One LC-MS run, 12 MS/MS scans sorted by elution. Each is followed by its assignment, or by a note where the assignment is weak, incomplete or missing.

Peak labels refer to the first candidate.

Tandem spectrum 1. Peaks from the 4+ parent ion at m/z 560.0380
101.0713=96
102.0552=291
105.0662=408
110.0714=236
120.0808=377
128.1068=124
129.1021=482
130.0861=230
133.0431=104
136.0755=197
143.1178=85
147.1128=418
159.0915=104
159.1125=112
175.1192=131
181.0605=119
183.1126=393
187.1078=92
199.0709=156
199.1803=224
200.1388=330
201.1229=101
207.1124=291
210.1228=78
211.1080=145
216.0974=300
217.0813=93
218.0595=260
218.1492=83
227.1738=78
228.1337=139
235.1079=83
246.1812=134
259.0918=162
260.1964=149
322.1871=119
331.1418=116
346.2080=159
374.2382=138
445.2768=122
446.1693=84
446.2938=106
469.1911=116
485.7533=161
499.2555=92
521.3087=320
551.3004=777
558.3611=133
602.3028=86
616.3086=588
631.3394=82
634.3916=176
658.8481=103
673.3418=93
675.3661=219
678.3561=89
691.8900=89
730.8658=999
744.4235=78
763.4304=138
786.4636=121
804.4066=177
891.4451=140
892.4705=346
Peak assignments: y1 +K at 147.1128, y2 +V at 246.1812, y4 +TV at 446.2938, y6 +DN at 675.3661, y7 +E at 804.4066, y8 +S at 891.4451, b2 +SF at 235.1079, b8^2 at 485.7533, b10^2 +FN at 616.3086, y1-H2O at 129.1021, y1-NH3 at 130.0861, a2 at 207.1124, E immonium at 102.0552, H immonium at 110.0714, F immonium at 120.0808
Possible peptides: {"SFKEEIVHFNISEDNTVVK via the M+2 peak": "98%"}
Matched intensity: 31%
Bond coverage: 9 of 18
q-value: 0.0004
Organism: Mus musculus
Neutral mass: 2236.123 Da (M+2 peak)
Order taken from the database: S1-F2, K3-H8, F9-N10, D14-N15, T16-V17

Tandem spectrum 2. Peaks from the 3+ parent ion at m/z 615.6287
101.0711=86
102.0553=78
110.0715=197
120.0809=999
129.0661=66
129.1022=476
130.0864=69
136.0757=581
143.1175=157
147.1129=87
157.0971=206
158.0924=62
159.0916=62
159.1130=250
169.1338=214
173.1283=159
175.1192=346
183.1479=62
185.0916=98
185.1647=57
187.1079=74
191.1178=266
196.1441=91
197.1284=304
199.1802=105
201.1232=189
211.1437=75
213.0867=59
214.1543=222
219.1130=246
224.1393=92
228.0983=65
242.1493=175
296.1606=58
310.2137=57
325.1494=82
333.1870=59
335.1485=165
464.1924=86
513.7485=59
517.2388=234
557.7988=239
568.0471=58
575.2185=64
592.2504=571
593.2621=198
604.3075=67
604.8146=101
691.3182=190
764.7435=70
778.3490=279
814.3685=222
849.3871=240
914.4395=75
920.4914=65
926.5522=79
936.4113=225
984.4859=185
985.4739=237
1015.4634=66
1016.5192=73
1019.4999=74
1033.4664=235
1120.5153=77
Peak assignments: y1 +R at 175.1192, y2 +C(+57.02) at 335.1485, y3 +E at 464.1924, y4 +Q at 592.2504, y5 +V at 691.3182, y6 +S at 778.3490, y7 +A at 849.3871, y8 +S at 936.4113, y9 +P at 1033.4664, y9^2 at 517.2388, y10 +S at 1120.5153, b2 +FA at 219.1130, y1-NH3 at 158.0924, y4-NH3 at 575.2185, y9-H2O at 1015.4634, a2 at 191.1178, SP-CO internal at 157.0971, SV-CO internal at 159.1130, LS-CO internal at 173.1283, SP internal at 185.0916, SV internal at 187.1079, LS internal at 201.1232, Q immonium at 101.0711, E immonium at 102.0553, F immonium at 120.0809
Possible peptides: {"FASGTFLSPSASVQEC(+57.02)R via the M+1 peak": "99%"}
Matched intensity: 51%
Bond coverage: 11 of 16
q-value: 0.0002
Organism: Mus musculus
Neutral mass: 1843.864 Da (M+1 peak)
Order taken from the database: F1-A2, S3-L7

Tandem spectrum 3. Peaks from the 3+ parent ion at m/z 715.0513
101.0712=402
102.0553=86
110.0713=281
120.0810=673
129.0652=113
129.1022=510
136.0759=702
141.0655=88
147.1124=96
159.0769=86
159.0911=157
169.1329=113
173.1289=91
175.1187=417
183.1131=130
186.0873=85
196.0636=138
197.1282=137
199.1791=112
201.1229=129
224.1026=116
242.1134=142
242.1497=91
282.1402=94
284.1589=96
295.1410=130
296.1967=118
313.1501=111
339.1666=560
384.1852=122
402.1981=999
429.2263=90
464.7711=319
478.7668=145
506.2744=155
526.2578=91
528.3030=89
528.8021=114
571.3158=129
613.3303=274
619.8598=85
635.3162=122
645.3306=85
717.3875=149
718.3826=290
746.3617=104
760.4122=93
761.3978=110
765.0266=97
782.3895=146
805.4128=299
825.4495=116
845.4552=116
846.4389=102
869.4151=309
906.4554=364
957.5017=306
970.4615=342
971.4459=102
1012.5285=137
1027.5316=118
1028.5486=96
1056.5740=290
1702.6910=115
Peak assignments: y1 +R at 175.1187, y4 +IAM(+15.99) at 506.2744, y5 +E at 635.3162, y6 +F at 782.3895, y7 +S at 869.4151, y8 +T at 970.4615, b2 +QG at 186.0873, y5-CH4SO at 571.3158, y6-CH4SO at 718.3826, y7-CH4SO at 805.4128, y9-H2O^2 at 526.2578, b7-H2O at 760.4122, b7-NH3 at 761.3978, b9-NH3 at 957.5017, b9-H2O^2 at 478.7668, b10-NH3 at 1056.5740, b10-H2O^2 at 528.3030, a1 at 101.0712, PVV internal at 296.1967, E immonium at 102.0553, H immonium at 110.0713, F immonium at 120.0810, b10-H2O^2 isotope at 528.8021
Possible peptides: {"QGTLQIHPVVVTSFEIAM(+15.99)R via the M+1 peak": "90%"}
Matched intensity: 40%
Bond coverage: 7 of 18
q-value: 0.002
Organism: Mus musculus
Neutral mass: 2142.132 Da (M+1 peak)
Order taken from the database: Q1-G2, T3-V11, I16-M18

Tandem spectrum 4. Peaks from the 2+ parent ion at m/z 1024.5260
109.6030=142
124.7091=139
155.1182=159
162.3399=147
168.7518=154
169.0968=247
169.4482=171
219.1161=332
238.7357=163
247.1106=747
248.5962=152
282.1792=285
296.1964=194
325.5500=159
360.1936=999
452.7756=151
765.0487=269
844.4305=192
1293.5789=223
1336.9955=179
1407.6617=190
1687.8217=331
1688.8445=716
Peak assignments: y12 at 1293.5789, y16 at 1687.8217, y16^2 at 844.4305, b2 +M(+15.99)V at 247.1106, b3 +I at 360.1936, b3-CH4SO at 296.1964, a2 at 219.1161, PA internal at 169.0968, IPA internal at 282.1792
Possible peptides: {"M(+15.99)VIPALIQSDTGDSVEVTR via the M+1 peak": "55%"}
Neutral mass: 2047.037 Da (M+1 peak)

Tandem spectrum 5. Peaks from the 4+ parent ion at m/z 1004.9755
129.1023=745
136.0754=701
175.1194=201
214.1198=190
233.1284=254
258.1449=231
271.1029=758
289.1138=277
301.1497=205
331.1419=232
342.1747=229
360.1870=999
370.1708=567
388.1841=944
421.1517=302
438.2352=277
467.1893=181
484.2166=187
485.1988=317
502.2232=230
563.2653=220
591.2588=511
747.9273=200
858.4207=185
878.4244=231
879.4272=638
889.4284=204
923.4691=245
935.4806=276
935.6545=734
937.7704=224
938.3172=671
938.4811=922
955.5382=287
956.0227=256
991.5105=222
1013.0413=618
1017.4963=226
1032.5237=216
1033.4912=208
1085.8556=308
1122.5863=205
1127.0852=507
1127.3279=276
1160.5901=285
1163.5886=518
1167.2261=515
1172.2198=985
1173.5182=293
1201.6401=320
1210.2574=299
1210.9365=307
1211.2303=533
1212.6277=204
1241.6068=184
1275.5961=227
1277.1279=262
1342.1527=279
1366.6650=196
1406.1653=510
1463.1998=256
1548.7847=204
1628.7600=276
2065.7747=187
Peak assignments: y3 +YQK at 438.2352, y10 at 1275.5961, y20^2 at 1241.6068, y21^2 +A at 1277.1279, y23^2 +EE at 1406.1653, y23^3 at 937.7704, y29^3 at 1172.2198, y30^3 +N at 1210.2574, b4 at 289.1138, b5 +V at 388.1841, b6 +N at 502.2232, y1-H2O at 129.1023, y2-NH3 at 258.1449, y8-H2O at 1033.4912, y18-H2O^2 at 1122.5863, b4-H2O at 271.1029, b5-H2O at 370.1708, b6-H2O at 484.2166, b6-NH3 at 485.1988, a5 at 360.1870, GSGV internal at 301.1497, C(+57.02)GL internal at 331.1419, PYC(+57.02) internal at 421.1517, PYC(+57.02)GL internal at 591.2588, Y immonium at 136.0754
Possible peptides: {"SGSGVNPYC(+57.02)GLIEEAYGLDKIEFLQSHENQEIYQK via the M+1 peak": "45%", "SGSGVNPYC(+57.02)GLIEEAYGLDKIEFLQ(+0.98)SHENQEIYQK": "10%"}
Neutral mass: 4015.873 Da (M+1 peak)

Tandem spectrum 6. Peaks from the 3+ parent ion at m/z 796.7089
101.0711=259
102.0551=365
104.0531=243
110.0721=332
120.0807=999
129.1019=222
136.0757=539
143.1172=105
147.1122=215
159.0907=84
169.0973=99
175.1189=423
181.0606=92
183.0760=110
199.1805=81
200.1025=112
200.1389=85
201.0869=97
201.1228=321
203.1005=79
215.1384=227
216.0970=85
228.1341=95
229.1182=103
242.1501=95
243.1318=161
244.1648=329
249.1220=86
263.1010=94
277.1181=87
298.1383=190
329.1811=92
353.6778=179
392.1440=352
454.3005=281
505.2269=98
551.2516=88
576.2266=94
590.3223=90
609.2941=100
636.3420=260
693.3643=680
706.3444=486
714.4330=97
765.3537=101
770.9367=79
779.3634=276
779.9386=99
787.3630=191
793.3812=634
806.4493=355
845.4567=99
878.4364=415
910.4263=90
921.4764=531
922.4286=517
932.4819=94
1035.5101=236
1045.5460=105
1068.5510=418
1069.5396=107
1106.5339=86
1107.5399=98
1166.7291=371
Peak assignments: y1 +R at 175.1189, y5 at 609.2941, y6 +P at 706.3444, y6^2 at 353.6778, y7 +S at 793.3812, y8 +E at 922.4286, y9 +L at 1035.5101, y10 +A at 1106.5339, b2 +FE at 277.1181, b3 +D at 392.1440, b4 +I at 505.2269, a2 at 249.1220, PAE internal at 298.1383, PAEYD internal at 576.2266, E immonium at 102.0551, F immonium at 120.0807, Y immonium at 136.0757, y10 isotope at 1107.5399
Possible peptides: {"FEDILSPAEYDALESPSEAFR via the M+2 peak": "99%"}
Matched intensity: 39%
Bond coverage: 10 of 20
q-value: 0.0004
Organism: Mus musculus
Neutral mass: 2387.105 Da (M+2 peak)
Order taken from the database: F1-E2, L5-D11, S17-F20

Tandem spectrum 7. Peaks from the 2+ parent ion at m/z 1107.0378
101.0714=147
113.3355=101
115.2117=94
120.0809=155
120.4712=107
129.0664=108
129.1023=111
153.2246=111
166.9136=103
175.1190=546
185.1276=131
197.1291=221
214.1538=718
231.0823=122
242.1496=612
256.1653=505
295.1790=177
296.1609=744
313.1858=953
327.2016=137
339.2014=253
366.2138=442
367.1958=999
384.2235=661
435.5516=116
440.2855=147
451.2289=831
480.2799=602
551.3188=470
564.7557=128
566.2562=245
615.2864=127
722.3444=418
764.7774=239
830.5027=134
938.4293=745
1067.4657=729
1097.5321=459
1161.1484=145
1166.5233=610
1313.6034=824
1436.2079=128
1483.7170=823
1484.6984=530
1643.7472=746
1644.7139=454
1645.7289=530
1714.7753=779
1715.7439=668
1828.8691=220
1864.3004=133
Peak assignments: y1 +R at 175.1190, y3 +FE at 451.2289, y4 +D at 566.2562, y6 +GV at 722.3444, y8 +SE at 938.4293, y9 +E at 1067.4657, y10 +V at 1166.5233, y11 +F at 1313.6034, y13 +GL at 1483.7170, y14 +C(+57.02) at 1643.7472, y15 +A at 1714.7753, b2 +QL at 242.1496, b3 +A at 313.1858, b4 +A at 384.2235, b3-H2O at 295.1790, b3-NH3 at 296.1609, b4-H2O at 366.2138, b4-NH3 at 367.1958, b5-NH3 at 480.2799, b6-NH3 at 551.3188, a1 at 101.0714, a2 at 214.1538, precursor-NH3^2 at 1097.5321, LA internal at 185.1276, LAA internal at 256.1653, AALA internal at 327.2016, F immonium at 120.0809
Possible peptides: {"QLAALAC(+57.02)GLFVESEGVDFER via the M+2 peak": "99%"}
Matched intensity: 75%
Bond coverage: 14 of 19
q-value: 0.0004
Organism: Mus musculus
Neutral mass: 2212.061 Da (M+2 peak)
Order taken from the database: Q1-L2, G8-L9, S13-E14, G15-V16, F18-E19

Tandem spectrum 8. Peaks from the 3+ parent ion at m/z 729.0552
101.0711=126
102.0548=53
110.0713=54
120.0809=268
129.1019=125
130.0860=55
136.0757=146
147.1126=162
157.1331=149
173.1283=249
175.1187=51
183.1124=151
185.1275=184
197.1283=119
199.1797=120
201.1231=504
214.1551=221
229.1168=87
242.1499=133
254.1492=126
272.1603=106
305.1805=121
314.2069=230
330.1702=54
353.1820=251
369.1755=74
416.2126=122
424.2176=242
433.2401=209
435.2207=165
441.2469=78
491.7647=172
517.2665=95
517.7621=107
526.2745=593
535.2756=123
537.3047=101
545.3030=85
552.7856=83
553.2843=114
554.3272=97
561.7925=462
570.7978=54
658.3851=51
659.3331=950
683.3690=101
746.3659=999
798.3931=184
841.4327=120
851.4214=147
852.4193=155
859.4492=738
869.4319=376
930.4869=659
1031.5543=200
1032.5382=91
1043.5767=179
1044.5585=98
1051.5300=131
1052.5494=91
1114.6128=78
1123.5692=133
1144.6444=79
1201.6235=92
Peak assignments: y1 +K at 147.1126, y3 +GT at 305.1805, y4 +Q at 433.2401, y6 +PE at 659.3331, y6^2 at 330.1702, y7 +S at 746.3659, y8 +L at 859.4492, y9 +A at 930.4869, y10 +L at 1043.5767, y11 +A at 1114.6128, y12 +S at 1201.6235, b2 +QI at 242.1499, b4 +QA at 441.2469, b5 +L at 554.3272, b6 +E at 683.3690, b7 +D at 798.3931, b8 +A at 869.4319, y1-H2O at 129.1019, y1-NH3 at 130.0860, y4-NH3 at 416.2126, y8-H2O at 841.4327, b3-NH3 at 353.1820, b4-NH3 at 424.2176, b5-NH3 at 537.3047, b8-H2O at 851.4214, b10-H2O at 1051.5300, b11-NH3 at 1123.5692, a1 at 101.0711, a2 at 214.1551, AL-CO internal at 157.1331, LS-CO internal at 173.1283, LS-H2O internal at 183.1124, AL internal at 185.1275, LS internal at 201.1231, ALS-H2O internal at 254.1492, ALS internal at 272.1603, E immonium at 102.0548, b8-H2O isotope at 852.4193
Possible peptides: {"QIQALEDALSALALSPEQGTK via the M+2 peak": "99%"}
Matched intensity: 69%
Bond coverage: 16 of 20
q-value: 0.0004
Organism: Mus musculus
Neutral mass: 2184.144 Da (M+2 peak)
Order taken from the database: Q1-I2, Q3-A4, P16-E17, G19-T20

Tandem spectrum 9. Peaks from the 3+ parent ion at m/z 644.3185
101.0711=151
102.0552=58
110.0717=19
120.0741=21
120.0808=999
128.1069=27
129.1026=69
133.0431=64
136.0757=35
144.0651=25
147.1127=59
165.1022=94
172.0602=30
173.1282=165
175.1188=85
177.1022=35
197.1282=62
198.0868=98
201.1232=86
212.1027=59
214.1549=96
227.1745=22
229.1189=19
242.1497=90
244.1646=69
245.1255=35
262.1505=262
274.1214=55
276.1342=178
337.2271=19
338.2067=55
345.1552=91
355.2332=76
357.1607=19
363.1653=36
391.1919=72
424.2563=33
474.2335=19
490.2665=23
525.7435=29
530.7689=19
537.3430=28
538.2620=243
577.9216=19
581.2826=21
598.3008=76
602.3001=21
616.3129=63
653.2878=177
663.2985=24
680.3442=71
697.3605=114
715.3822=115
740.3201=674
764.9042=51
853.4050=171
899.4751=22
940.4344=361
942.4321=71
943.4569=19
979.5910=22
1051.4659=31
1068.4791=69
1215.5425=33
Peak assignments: y1 +R at 175.1188, y2 +S at 262.1505, y3 +E at 391.1919, y4 +F at 538.2620, y5 +D at 653.2878, y6 +S at 740.3201, y7 +L at 853.4050, y8 +S at 940.4344, b2 +QL at 242.1497, b3 +L at 355.2332, b5 +C(+57.02)T at 616.3129, b6 +V at 715.3822, y2-NH3 at 245.1255, y9-NH3 at 1051.4659, y9-H2O^2 at 525.7435, b3-H2O at 337.2271, b3-NH3 at 338.2067, b5-H2O at 598.3008, a1 at 101.0711, a2 at 214.1549, TV-CO internal at 173.1282, TV internal at 201.1232, LL internal at 227.1745, LC(+57.02) internal at 274.1214, FQ internal at 276.1342, FQS-H2O internal at 345.1552, FQS internal at 363.1653, E immonium at 102.0552, F immonium at 120.0808, C(cam) immonium at 133.0431
Possible peptides: {"QLLC(+57.02)TVFQSLSDFESR via the M+1 peak": "99%"}
Matched intensity: 77%
Bond coverage: 12 of 15
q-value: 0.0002
Organism: Mus musculus
Neutral mass: 1929.934 Da (M+1 peak)
Order taken from the database: Q1-L2, C4-T5, F7-Q8

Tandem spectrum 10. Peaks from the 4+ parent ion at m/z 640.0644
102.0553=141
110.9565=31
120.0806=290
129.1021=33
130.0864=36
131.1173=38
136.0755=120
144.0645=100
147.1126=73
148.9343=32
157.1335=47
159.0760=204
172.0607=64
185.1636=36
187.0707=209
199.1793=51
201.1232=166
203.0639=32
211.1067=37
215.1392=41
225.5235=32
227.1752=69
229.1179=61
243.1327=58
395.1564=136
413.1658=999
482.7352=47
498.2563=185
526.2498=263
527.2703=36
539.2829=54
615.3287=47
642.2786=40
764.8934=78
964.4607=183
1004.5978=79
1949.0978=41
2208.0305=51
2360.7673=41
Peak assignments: y1 +K at 147.1126, y5 at 615.3287, y8 +PDH at 964.4607, y8^2 at 482.7352, y9^2 +L at 539.2829, b2 +DA at 187.0707, y1-H2O at 129.1021, y1-NH3 at 130.0864, a2 at 159.0760, E immonium at 102.0553, F immonium at 120.0806, Y immonium at 136.0755
Possible peptides: {"DAVQDFLHEIYFLPDHPELEK via the M+2 peak": "75%", "DAVQ(+0.98)DFLHEIYFLPDHPELEK via the M+1 peak": "10%"}
Organism: Mus musculus
Neutral mass: 2556.228 Da (M+2 peak)

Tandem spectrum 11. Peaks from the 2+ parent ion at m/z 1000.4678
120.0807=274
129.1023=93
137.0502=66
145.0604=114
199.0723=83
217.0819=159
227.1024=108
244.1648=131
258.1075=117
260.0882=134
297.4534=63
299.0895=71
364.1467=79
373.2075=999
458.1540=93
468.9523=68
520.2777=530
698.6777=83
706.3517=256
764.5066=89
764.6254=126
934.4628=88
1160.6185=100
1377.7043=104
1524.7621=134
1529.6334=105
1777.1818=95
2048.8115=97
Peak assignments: y3 +PEK at 373.2075, y4 +F at 520.2777, y5 +W at 706.3517, y7 +DI at 934.4628, y9 +LL at 1160.6185, b2 +SG at 145.0604, b3 +D at 260.0882, y1-H2O at 129.1023, b5-H2O at 458.1540, SE-H2O internal at 199.0723, SE internal at 217.0819, PE internal at 227.1024, SEF internal at 364.1467, F immonium at 120.0807
Possible peptides: {"SGDSEFSELLDIWFPEK via the M+1 peak": "90%"}
Matched intensity: 70%
Bond coverage: 7 of 16
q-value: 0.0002
Neutral mass: 1998.921 Da (M+1 peak)
Order taken from the database: S1-G2, S4-E8, D11-I12, P15-K17

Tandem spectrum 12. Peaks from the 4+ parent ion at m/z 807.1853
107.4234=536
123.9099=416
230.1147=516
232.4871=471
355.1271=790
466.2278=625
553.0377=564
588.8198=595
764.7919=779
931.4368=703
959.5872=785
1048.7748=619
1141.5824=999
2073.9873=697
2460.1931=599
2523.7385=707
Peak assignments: y8 at 931.4368, y8^2 at 466.2278, y10 +PI at 1141.5824, b3 +SAA at 230.1147
Possible peptides: {"SAAVQLIWVVSQLYPESIVPIPSSNEEIR via the M+1 peak": "60%"}
Neutral mass: 3224.712 Da (M+1 peak)

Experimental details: Sample: Mus musculus. Nuclear extract, anti-FLAG bead pull-down, 3xFLAG peptide elution, SDS-PAGE, in-gel trypsin digestion, StageTip cleanup; nanoLC on 50 cm EASY-Spray column, Orbitrap Fusion Lumos DDA with HCD and ion trap MS2. The sample: strain: E14 embryonic stem cells; material: nuclear extract; genotype: endogenous N-terminal FLAG-HA-tagged Kat6b; treatment: FLAG affinity purification, bait KAT6B; extract: anti-FLAG pull-down eluate, in-gel trypsin digest. Peptides were produced with trypsin as the protease. Mass spectrometer: Orbitrap Fusion Lumos. Fragmentation method: HCD.